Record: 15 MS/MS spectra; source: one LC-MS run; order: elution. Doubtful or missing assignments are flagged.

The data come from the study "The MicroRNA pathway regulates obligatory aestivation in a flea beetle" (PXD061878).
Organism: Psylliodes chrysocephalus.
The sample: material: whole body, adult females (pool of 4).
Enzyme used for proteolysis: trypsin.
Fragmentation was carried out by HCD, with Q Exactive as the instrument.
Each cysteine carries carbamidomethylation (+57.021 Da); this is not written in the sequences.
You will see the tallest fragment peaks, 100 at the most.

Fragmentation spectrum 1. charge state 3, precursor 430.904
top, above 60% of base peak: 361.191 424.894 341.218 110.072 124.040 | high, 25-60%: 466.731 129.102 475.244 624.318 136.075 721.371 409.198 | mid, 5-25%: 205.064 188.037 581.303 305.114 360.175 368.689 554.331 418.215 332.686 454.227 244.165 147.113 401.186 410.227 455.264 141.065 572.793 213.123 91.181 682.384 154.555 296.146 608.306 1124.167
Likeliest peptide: KENVHQVNPPK via the M+1 peak
Match probability: 99%
Runners-up: nothing close
Molecular formula: C56H92N18O17 | Theoretical neutral mass: 1288.6888 Da | Backbone bonds with an ion: 8 of 10 | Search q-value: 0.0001
Fragment assignments:
ion	m/z
precursor-NH3³⁺	424.894
y3	341.218
immonium H	110.072
b8-NH3²⁺	466.731
y1-H2O	129.102
b8²⁺	475.244
y10²⁺	581.303
b6-NH3²⁺	360.175
b6²⁺	368.689
y5	554.331
b4-NH3	454.227
y2	244.165
y1	147.113
y7²⁺	410.227
y4	455.264
y10-NH3²⁺	572.793
y6	682.384
b5-NH3²⁺	296.146
b5	608.306

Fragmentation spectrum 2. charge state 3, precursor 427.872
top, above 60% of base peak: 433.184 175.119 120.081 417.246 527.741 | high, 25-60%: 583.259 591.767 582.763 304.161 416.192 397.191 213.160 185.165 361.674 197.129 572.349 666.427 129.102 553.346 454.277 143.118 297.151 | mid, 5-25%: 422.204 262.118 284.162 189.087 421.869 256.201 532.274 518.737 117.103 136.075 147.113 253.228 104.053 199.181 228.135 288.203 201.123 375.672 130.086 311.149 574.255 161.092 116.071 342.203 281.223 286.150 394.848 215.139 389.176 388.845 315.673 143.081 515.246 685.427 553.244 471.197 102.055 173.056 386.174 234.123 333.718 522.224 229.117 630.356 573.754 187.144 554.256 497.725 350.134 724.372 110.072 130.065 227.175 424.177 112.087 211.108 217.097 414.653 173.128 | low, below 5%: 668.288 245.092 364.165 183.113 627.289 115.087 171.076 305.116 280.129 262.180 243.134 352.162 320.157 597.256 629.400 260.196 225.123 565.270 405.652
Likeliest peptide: VQLIEEDLER with a calcium ion in place of two protons (+37.947 Da); the site is not settled
Match probability: 90%
Runners-up: nothing close
Fragment assignments:
ion	m/z
y1	175.119
y3	417.246
y8²⁺	527.741
y9-NH3²⁺	583.259
y9²⁺	591.767
y9-H2O²⁺	582.763
y2	304.161
precursor-NH3³⁺	422.204
precursor-H2O³⁺	421.869
y4	532.274
y8-H2O²⁺	518.737
b2	228.135
y2-H2O	286.150
y9³⁺	394.848
y4-NH3	515.246
y7²⁺	471.197
immonium E	102.055
QLIE[+37.9469] internal	522.224
immonium R-NH3	112.087
b2-NH3	211.108
y6²⁺	414.653
y8³⁺	352.162
y6-H2O²⁺	405.652

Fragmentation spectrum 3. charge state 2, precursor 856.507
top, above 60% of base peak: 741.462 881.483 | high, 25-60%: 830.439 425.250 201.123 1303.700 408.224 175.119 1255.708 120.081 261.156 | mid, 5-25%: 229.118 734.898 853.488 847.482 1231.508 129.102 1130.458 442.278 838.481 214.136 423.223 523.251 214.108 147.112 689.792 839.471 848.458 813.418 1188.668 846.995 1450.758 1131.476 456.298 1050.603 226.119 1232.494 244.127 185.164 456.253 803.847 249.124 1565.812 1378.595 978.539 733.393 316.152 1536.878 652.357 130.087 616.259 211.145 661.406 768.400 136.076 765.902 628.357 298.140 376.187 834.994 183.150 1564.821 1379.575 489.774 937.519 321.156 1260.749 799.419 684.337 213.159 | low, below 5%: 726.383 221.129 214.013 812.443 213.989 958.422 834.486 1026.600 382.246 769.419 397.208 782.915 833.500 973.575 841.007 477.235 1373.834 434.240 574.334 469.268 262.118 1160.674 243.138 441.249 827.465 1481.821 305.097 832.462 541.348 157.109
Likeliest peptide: VLSRPNAAQLPIIYR via the M+1 peak
Match probability: 85%
Runners-up: something unlisted [15%]
Molecular formula: C78H131N23O20 | Theoretical neutral mass: 1709.9941 Da | Backbone bonds with an ion: 9 of 14 | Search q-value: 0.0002
Fragment assignments:
ion	m/z
y1	175.119
y11	1255.708
precursor-NH3²⁺	847.482
precursor-H2O²⁺	846.995
b4	456.298
b10	1050.603
a2	185.164
b14	1536.878
y5	661.406
immonium Y	136.076
y11²⁺	628.357
b9	937.519
y2-NH3	321.156
b12	1260.749
b2	213.159
y8	973.575
b13	1373.834
y3-NH3	434.240
b11²⁺	574.334
b9²⁺	469.268
y13-NH3	1481.821
y1-H2O	157.109

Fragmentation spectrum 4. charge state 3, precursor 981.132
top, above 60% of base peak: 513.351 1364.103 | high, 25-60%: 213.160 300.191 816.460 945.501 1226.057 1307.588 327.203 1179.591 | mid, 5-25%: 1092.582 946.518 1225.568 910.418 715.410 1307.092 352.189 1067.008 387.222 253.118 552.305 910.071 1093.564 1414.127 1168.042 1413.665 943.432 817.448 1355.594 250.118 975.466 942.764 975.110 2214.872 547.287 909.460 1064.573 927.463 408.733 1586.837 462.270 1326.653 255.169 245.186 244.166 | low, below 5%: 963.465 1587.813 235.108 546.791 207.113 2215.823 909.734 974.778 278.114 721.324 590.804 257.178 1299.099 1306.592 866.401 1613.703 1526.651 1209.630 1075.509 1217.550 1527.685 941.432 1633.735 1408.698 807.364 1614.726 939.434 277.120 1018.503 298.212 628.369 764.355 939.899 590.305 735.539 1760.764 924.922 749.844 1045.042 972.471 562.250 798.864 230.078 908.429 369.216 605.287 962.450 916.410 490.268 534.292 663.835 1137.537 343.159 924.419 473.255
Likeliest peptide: IVNYDSDVREDGYSFSFETSDPIKR via the M+2 peak
Match probability: 99%
Runners-up: nothing close
Molecular formula: C129H191N33O46 | Theoretical neutral mass: 2938.3621 Da | Backbone bonds with an ion: 17 of 24 | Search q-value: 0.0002
Fragment assignments:
ion	m/z
y4	513.351
y23²⁺	1364.103
b2	213.160
y7	816.460
y8	945.501
y22²⁺ 13C	1307.588
b3	327.203
y10	1179.591
y9	1092.582
y21²⁺	1225.568
y6	715.410
y22²⁺	1307.092
y18²⁺	1067.008
y20²⁺	1168.042
y24²⁺	1413.665
y23-NH3²⁺	1355.594
NY-CO internal	250.118
y24³⁺	942.764
precursor-NH3³⁺ 13C	975.110
y9²⁺ 13C	547.287
y7²⁺	408.733
a4	462.270
y11	1326.653
SF internal	235.108
y9²⁺	546.791
SF-CO internal	207.113
precursor-NH3³⁺	974.778
NY internal	278.114
y10²⁺ 13C	590.804
y4²⁺	257.178
b11	1306.592
y15-NH3²⁺	866.401
b14	1613.703
b13	1526.651
b7	807.364
y16²⁺	939.434
FE internal	277.120
y5	628.369
y10²⁺	590.305
b15	1760.764
b16²⁺ 13C	924.922
b5	605.287
b4	490.268
y11²⁺	663.835
b16²⁺	924.419
y8²⁺	473.255

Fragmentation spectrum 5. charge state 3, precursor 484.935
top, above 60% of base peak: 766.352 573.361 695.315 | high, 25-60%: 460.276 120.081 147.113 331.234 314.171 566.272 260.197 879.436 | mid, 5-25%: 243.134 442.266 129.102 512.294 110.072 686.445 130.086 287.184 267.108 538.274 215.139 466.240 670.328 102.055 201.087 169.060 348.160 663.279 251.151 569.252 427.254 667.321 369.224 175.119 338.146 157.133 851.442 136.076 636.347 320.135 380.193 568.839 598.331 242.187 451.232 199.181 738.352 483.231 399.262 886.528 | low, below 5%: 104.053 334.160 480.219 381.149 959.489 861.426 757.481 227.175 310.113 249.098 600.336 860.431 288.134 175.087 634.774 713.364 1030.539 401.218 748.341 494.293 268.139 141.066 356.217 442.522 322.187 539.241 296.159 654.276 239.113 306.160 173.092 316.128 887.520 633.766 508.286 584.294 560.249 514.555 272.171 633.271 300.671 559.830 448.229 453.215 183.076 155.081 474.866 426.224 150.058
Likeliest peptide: no reliable match

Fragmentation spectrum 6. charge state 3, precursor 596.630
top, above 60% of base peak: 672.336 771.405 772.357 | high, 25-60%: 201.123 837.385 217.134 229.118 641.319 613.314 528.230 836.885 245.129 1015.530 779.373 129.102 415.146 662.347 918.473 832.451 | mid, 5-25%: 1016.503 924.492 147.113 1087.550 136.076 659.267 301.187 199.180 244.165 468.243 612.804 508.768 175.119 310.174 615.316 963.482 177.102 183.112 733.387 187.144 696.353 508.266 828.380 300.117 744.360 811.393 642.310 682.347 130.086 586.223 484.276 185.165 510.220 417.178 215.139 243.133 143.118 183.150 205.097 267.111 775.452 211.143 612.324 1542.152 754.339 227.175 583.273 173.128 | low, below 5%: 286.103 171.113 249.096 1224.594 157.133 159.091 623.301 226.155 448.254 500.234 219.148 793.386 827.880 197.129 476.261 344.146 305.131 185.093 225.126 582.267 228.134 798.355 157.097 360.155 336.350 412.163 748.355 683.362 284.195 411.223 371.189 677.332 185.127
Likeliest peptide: LPSDDLMPFVGFGTYK via the M+1 peak
Match probability: 99%
Runners-up: nothing close
Molecular formula: C84H123N17O24S | Theoretical neutral mass: 1785.8648 Da | Backbone bonds with an ion: 13 of 15 | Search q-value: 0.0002
Fragment assignments:
ion	m/z
y6	672.336
y7	771.405
b7	772.357
y15²⁺	837.385
b6	641.319
b5	528.230
y9	1015.530
y1-H2O	129.102
PSDD internal	415.146
y8	918.473
y1	147.113
immonium Y	136.076
PSDDLM internal	659.267
y4	468.243
y9²⁺ 13C	508.768
y2	310.174
y5	615.316
y9²⁺	508.266
y15-H2O²⁺	828.380
PSD internal	300.117
a7	744.360
y1-NH3	130.086
b5-H2O	510.220
a2	183.150
b2	211.143
b7-H2O	754.339
b6-H2O	623.301
a5	500.234
DDL internal	344.146
y3	411.223

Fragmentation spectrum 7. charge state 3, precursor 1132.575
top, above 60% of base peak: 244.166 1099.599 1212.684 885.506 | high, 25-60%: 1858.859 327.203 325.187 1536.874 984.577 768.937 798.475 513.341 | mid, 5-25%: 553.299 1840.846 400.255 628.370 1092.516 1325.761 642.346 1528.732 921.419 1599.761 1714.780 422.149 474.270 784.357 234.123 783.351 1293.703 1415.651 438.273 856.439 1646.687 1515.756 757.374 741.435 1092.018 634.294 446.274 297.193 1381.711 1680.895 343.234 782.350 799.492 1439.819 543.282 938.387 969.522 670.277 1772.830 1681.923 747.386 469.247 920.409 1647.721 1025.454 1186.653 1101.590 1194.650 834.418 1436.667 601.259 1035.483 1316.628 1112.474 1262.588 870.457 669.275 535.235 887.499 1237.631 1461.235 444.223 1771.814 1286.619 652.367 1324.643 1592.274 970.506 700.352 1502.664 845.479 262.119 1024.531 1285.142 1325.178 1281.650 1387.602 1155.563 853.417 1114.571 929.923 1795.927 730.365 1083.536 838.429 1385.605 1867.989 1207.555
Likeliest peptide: LVNFCLSSPHMEIADGSPNILDVSGLDLGVPK via the M+1 peak
Match probability: 99%
Runners-up: nothing close
Molecular formula: C149H240N38O48S2 | Theoretical neutral mass: 3393.6949 Da | Backbone bonds with an ion: 26 of 31 | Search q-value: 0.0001
Fragment assignments:
ion	m/z
y2	244.166
y11	1099.599
y12	1212.684
y9	885.506
b17	1858.859
b3	327.203
PNI internal	325.187
y15	1536.874
y10	984.577
y15²⁺	768.937
y8	798.475
y5	513.341
PNILD internal	553.299
b17-H2O	1840.846
y4	400.255
y6	628.370
b20²⁺ 13C	1092.516
y13	1325.761
b13	1528.732
b17-NH3²⁺	921.419
b14	1599.761
b15	1714.780
NFC internal	422.149
b4	474.270
NF-CO internal	234.123
b12	1415.651
PNIL internal	438.273
b20²⁺	1092.018
b5	634.294
a4	446.274
y17	1680.895
y3	343.234
y14	1439.819
b16 13C	1772.830
b6	747.386
y12-H2O	1194.650
b7	834.418
b19²⁺	1035.483
NFCL internal	535.235
y24²⁺	1237.631
y28²⁺	1461.235
b16	1771.814
b11	1286.619
PNILDV internal	652.367
y26²⁺	1324.643
NF internal	262.119
b10	1155.563
b17²⁺	929.923
y18	1795.927
b6-NH3	730.365

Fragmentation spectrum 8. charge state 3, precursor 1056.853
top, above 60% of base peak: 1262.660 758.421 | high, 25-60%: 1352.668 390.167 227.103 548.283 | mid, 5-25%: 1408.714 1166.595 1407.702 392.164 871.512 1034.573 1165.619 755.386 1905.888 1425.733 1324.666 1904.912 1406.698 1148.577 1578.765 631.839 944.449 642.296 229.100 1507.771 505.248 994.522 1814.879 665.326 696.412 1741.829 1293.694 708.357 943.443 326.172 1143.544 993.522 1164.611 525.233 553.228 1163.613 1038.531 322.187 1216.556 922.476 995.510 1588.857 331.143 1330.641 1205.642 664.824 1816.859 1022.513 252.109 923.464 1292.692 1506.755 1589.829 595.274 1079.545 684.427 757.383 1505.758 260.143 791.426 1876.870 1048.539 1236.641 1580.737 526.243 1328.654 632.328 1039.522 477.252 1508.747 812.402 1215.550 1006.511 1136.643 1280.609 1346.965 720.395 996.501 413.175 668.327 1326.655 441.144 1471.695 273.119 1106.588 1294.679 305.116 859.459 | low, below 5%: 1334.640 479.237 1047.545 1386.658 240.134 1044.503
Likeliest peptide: ITRPLDYYGSWPEYYPMYLPIPEFR via the M+2 peak
Match probability: 99%
Runners-up: nothing close
Molecular formula: C154H212N32O39S | Theoretical neutral mass: 3165.5310 Da | Backbone bonds with an ion: 15 of 24 | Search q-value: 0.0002
Fragment assignments:
ion	m/z
y10	1262.660
y6	758.421
b11	1352.668
PEY internal	390.167
PE internal	227.103
y4	548.283
y11-NH3	1408.714
b10	1166.595
y11-H2O	1407.702
YPM internal	392.164
y7	871.512
y8	1034.573
y9	1165.619
y11	1425.733
a11	1324.666
b15	1904.912
b10-H2O	1148.577
b13	1578.765
y10²⁺	631.839
b15-NH3²⁺	944.449
PM internal	229.100
PMYL internal	505.248
y14	1814.879
b6	696.412
b14	1741.829
PLD internal	326.172
PEYY internal	553.228
y2	322.187
GSW internal	331.143
b8	1022.513
b9	1079.545
b11-NH3²⁺	668.327
b7	859.459
b11-H2O	1334.640
y16²⁺	1044.503

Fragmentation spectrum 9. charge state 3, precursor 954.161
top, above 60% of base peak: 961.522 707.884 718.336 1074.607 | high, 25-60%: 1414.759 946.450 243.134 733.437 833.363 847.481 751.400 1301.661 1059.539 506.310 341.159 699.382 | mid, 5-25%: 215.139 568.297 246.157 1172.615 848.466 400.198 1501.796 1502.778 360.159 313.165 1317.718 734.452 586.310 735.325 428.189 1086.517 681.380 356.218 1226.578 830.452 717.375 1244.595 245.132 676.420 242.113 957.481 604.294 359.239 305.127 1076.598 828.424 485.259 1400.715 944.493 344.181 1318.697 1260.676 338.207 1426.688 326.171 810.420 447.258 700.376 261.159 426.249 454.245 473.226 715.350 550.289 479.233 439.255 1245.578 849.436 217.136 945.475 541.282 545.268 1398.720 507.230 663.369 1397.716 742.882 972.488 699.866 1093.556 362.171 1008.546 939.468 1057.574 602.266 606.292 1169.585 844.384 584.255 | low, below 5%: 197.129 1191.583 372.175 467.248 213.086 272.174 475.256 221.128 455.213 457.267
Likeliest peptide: ELLETLEEETGISPGWINNGGIFIAR via the M+2 peak
Match probability: 99%
Runners-up: nothing close
Molecular formula: C128H200N32O42 | Theoretical neutral mass: 2857.4498 Da | Backbone bonds with an ion: 19 of 25 | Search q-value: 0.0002
Fragment assignments:
ion	m/z
y9	961.522
y13²⁺	707.884
y10	1074.607
y13	1414.759
b2	243.134
y7	733.437
y8	847.481
y14²⁺	751.400
y4	506.310
PGW internal	341.159
a2	215.139
b5-H2O	568.297
y2	246.157
y14	1501.796
y12	1317.718
b5	586.310
b9	1086.517
b6-H2O	681.380
b3	356.218
b11-H2O	1226.578
y8-NH3	830.452
b11	1244.595
y6	676.420
SPG internal	242.113
b8	957.481
y3	359.239
b4	485.259
y9-NH3	944.493
LET internal	344.181
y11	1260.676
b3-H2O	338.207
b13-H2O	1426.688
LET-H2O internal	326.171
b7-H2O	810.420
IF internal	261.159
PGWI internal	454.245
ETLE internal	473.226
y13-NH3 13C	1398.720
y13-NH3	1397.716
y14-NH3²⁺	742.882
b8-H2O	939.468
y10-NH3	1057.574
LEE internal	372.175
b4-H2O	467.248
a4	457.267

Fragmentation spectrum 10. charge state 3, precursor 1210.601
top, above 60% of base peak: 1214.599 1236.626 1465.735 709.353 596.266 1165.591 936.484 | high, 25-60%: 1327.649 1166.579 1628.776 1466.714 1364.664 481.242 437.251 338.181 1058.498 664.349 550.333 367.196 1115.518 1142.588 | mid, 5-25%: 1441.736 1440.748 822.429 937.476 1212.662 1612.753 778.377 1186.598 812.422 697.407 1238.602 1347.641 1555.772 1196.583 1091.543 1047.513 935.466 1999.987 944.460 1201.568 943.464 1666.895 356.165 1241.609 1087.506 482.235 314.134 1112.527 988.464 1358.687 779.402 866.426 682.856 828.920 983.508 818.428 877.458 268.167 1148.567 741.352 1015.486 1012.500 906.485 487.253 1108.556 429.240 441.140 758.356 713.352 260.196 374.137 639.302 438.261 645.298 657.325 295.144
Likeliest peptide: VTHVLFDMDGVLLDTETLYTQATQNILDNYGK via the M+2 peak
Match probability: 99%
Runners-up: nothing close
Molecular formula: C161H251N39O54S | Theoretical neutral mass: 3626.7814 Da | Backbone bonds with an ion: 24 of 31 | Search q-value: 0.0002
Fragment assignments:
ion	m/z
b11	1214.599
y11	1236.626
y13	1465.735
y6	709.353
y5	596.266
y10	1165.591
y8	936.484
b12	1327.649
y14	1628.776
y12	1364.664
y4	481.242
b4	437.251
b3	338.181
b9	1058.498
b12²⁺	664.349
b5	550.333
y3	367.196
b10	1115.518
b13	1440.748
y7	822.429
a11	1186.598
b7	812.422
b6	697.407
y12-NH3	1347.641
b14	1555.772
b21²⁺	1196.583
y9-NH3	1047.513
b18	1999.987
b8 13C	944.460
b8	943.464
y12²⁺	682.856
b15²⁺	828.920
y10-NH3	1148.567

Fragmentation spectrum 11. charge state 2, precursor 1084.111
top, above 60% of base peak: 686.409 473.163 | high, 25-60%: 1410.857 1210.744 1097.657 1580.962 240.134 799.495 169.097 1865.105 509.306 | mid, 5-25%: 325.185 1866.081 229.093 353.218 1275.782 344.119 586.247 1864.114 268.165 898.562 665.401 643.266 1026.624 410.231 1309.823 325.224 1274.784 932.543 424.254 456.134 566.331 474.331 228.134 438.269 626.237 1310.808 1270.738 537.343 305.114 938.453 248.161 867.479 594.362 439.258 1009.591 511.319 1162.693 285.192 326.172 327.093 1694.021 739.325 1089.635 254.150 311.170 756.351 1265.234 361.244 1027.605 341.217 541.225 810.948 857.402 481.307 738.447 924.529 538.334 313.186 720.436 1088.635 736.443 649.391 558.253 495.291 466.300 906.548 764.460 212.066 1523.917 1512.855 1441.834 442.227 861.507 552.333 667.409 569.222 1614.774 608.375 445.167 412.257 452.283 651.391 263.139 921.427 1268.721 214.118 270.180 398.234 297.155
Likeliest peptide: NNDEIGITVLAQVLPDLITK via the M+1 peak
Match probability: 99%
Runners-up: nothing close
Molecular formula: C96H164N24O32 | Theoretical neutral mass: 2165.1943 Da | Backbone bonds with an ion: 16 of 19 | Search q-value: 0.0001
Fragment assignments:
ion	m/z
y6	686.409
b4	473.163
y13	1410.857
y11	1210.744
y10	1097.657
y15	1580.962
y7	799.495
b2	229.093
b3	344.119
b5	586.247
y8	898.562
b6	643.266
y9	1026.624
y12	1309.823
b4-NH3	456.134
y4	474.331
QV internal	228.134
QVLP internal	438.269
b6-NH3	626.237
b9-H2O	938.453
y2	248.161
LPDL internal	439.258
y9-NH3	1009.591
LPD internal	326.172
b3-NH3	327.093
b7-NH3	739.325
b7	756.351
y3	361.244
QVL internal	341.217
b8	857.402
LAQ internal	313.186
a5	558.253
b2-NH3	212.066
b5-NH3	569.222
a4	445.167
VLAQ internal	412.257

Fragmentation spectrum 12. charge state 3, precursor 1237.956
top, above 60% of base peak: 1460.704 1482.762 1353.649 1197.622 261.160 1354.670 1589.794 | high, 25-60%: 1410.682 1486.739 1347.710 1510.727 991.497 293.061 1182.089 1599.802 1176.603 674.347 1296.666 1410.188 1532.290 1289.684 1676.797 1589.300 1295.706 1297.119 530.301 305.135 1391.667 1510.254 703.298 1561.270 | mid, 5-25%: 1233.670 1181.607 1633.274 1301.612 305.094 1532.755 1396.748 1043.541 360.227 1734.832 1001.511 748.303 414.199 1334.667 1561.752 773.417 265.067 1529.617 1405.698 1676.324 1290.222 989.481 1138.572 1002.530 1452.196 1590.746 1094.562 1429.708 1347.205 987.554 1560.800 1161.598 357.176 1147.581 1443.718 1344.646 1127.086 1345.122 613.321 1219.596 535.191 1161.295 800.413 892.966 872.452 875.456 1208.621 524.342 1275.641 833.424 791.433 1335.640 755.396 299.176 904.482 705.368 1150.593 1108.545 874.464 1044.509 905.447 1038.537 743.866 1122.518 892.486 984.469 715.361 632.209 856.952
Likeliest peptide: IFVSSGTVTINDDSSVQ[+0.9840]ILAEEAHPVENLDVNAAR
Match probability: 20%
Runners-up: IFVSSGTVTINDDSSVQILAEEAHPVENLDVNAAR via the M+1 peak [15%]; something unlisted [65%]
Fragment assignments, assuming the first:
ion	m/z
y11	1197.622
b2	261.160
y30²⁺	1589.794
y26²⁺	1410.682
y28²⁺	1510.727
y22²⁺	1182.089
b7-H2O	674.347
y32²⁺	1676.797
y24²⁺	1297.119
y5	530.301
y29²⁺	1561.270
y31²⁺	1633.274
b3	360.227
y16	1734.832
y9	1001.511
y12	1334.667
b8-H2O	773.417
y13	1405.698
y21²⁺	1138.572
y27-H2O²⁺	1452.196
b10-H2O	987.554
ENL internal	357.176
y25-H2O²⁺	1345.122
y8	872.452
b8	791.433
b9-H2O	874.464
b9	892.486
y9-NH3	984.469

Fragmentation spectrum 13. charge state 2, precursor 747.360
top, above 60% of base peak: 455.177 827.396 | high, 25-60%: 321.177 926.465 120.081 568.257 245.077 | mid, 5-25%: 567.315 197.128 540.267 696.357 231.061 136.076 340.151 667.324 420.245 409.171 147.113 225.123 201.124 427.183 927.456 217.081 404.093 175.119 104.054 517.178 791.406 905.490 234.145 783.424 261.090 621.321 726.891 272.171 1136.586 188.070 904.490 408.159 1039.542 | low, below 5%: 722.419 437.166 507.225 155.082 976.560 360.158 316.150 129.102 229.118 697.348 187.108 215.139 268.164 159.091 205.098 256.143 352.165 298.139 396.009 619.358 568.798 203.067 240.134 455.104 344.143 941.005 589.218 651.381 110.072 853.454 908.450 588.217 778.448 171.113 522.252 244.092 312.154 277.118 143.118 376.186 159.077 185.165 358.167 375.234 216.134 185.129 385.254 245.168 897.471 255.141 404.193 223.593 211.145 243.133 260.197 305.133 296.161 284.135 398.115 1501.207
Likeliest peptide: EIDD[-18.0106]LVMEFVSSK
Match probability: 70%
Runners-up: EID[-18.0106]DLVMEFVSSK [20%]
Fragment assignments, assuming the first:
ion	m/z
b4	455.177
y7	827.396
y3	321.177
y8	926.465
immonium F	120.081
b5	568.257
y5	567.315
a5	540.267
y6	696.357
b3-H2O	340.151
b6	667.324
y4	420.245
y1	147.113
b2-H2O	225.123
ID-CO internal	201.124
a4	427.183
immonium M	104.054
y2	234.145
ME internal	261.090
MEF internal	408.159
y9	1039.542
b4-H2O	437.166
VMEF internal	507.225
VME internal	360.158
y1-H2O	129.102
ID internal	229.118
VS internal	187.108
a2	215.139
y8-H2O	908.450
EF internal	277.118
EFV internal	376.186
b3	358.167
y2-H2O	216.134
b2	243.133

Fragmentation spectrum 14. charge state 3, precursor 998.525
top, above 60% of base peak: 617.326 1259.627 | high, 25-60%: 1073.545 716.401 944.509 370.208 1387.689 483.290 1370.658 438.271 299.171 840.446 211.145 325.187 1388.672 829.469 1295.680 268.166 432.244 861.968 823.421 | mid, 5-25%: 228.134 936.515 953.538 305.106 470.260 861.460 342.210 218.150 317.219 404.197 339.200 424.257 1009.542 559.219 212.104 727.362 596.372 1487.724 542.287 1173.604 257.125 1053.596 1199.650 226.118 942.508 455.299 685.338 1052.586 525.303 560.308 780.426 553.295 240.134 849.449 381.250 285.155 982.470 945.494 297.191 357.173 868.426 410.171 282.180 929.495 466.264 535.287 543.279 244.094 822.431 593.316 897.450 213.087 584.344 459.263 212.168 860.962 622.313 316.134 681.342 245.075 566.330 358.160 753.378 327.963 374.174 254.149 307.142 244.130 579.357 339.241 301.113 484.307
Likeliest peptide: LANAILDEIVEGGPLVQ[+0.9840]WEDIVGQDVAK via the M+1 peak
Match probability: 55%
Runners-up: LANAILDEIVEGGPLVQWEDIVGQDVAK via the M+2 peak [35%]
Fragment assignments, assuming the first:
ion	m/z
y6	617.326
y11	1259.627
y10	1073.545
y7	716.401
y9	944.509
b4	370.208
b5	483.290
y12-H2O	1370.658
b3	299.171
b8	840.446
PL internal	211.145
GGPL internal	325.187
y12	1388.672
y8	829.469
b13	1295.680
GPL internal	268.166
y4	432.244
b8-NH3	823.421
b9-NH3	936.515
b9	953.538
y2	218.150
y3	317.219
GGP internal	212.104
b6	596.372
y13	1487.724
y5-H2O	542.287
ANA internal	257.125
b10 13C	1053.596
a5	455.299
b10	1052.586
y5	560.308
y15²⁺	849.449
VGQ internal	285.155
b5-NH3	466.264
y5-NH3	543.279
QD internal	244.094
b8-H2O	822.431
y17-H2O²⁺	897.450
DE internal	245.075
LDE internal	358.160
b6-NH3	579.357
GQD internal	301.113

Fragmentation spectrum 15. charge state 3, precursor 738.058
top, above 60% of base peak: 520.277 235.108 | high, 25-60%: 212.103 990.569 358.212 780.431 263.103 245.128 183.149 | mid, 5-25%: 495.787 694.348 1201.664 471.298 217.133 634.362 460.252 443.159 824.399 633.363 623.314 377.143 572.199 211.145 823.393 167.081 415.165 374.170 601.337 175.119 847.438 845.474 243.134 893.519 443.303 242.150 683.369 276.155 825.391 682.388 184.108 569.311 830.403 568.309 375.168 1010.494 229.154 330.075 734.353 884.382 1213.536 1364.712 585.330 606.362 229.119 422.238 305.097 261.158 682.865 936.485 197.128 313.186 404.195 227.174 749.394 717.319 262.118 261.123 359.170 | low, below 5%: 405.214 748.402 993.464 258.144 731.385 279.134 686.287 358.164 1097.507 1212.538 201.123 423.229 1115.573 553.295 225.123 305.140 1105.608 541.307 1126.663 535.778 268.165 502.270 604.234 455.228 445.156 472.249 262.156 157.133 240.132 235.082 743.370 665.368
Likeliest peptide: DFNPFLLYPNPIFIPFEK via the M+1 peak
Match probability: 99%
Runners-up: nothing close
Molecular formula: C112H155N21O26 | Theoretical neutral mass: 2210.1452 Da | Backbone bonds with an ion: 12 of 17 | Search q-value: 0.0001
Fragment assignments:
ion	m/z
y4	520.277
a2	235.108
NP internal	212.103
y8	990.569
PFL internal	358.212
y6	780.431
b2	263.103
PF internal	245.128
PI-CO internal	183.149
y8²⁺	495.787
y10	1201.664
PFLL internal	471.298
PF-CO internal	217.133
PFLLY internal	634.362
y5	633.363
b3	377.143
PI internal	211.145
PFE internal	374.170
y10²⁺	601.337
b7	847.438
y7	893.519
y11²⁺ 13C	683.369
y2	276.155
NP-CO internal	184.108
PNPIF internal	569.311
b7-NH3	830.403
YPN internal	375.168
b8	1010.494
b6	734.353
y11	1364.712
PNPI internal	422.238
FL internal	261.158
y11²⁺	682.865
LL internal	227.174
b6-NH3	717.319
FN internal	262.118
YP internal	261.123
FNP internal	359.170
y3-H2O	405.214
b8-NH3	993.464
y2-H2O	258.144
y3	423.229
y4-H2O	502.270
b5-NH3	604.234